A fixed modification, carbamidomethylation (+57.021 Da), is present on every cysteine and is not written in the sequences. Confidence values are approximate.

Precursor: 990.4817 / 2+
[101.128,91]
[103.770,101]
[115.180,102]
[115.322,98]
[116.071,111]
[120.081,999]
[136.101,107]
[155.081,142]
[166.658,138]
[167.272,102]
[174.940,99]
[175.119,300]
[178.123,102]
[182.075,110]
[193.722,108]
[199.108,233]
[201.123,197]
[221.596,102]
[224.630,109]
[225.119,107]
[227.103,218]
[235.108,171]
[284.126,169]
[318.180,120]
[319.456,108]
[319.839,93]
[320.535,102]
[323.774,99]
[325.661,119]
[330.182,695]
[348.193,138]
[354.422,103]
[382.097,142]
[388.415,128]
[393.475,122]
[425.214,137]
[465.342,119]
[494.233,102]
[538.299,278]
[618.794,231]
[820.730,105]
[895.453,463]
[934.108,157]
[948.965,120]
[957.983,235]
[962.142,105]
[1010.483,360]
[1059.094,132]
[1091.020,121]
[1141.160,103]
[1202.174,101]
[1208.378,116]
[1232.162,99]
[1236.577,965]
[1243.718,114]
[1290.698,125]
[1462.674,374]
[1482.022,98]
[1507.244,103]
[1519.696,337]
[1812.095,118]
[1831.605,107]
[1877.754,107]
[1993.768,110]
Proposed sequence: LSFLGPEPEDLEDLYSR
How sure: almost certain, 99%
Theoretical neutral mass: 1978.9524 Da | Intensity explained: 56% | Species: Homo sapiens | Precursor neutral mass: 1978.949 Da | Stretches of unproven order: L1-S2, P6-E7, P8-E9, L11-D13, Y15-S16
Identified fragments: immonium F at 120.081 | int. GP at 155.081 | y1 at 175.119 | int. PE-CO at 199.108 | b2 at 201.123 | int. PE at 227.103 | int. SF at 235.108 | int. GPE at 284.126 | int. FLG at 318.180 | b3-H2O at 330.182 | b3 at 348.193 | y3 at 425.214 | y4 at 538.299 | y10++ at 618.794 | y7 at 895.453 | y8 at 1010.483 | y10 at 1236.577 | y12 at 1462.674 | y13 at 1519.696

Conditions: The specimen is from Homo sapiens. Experimental condition: clinical group: histologically normal; time: adult; material: retina; extract: SDS-PAGE gel protein fractionation; method: gel fractionation, LTQ Orbitrap Velos; fraction: 28. Method used for fragmentation: HCD.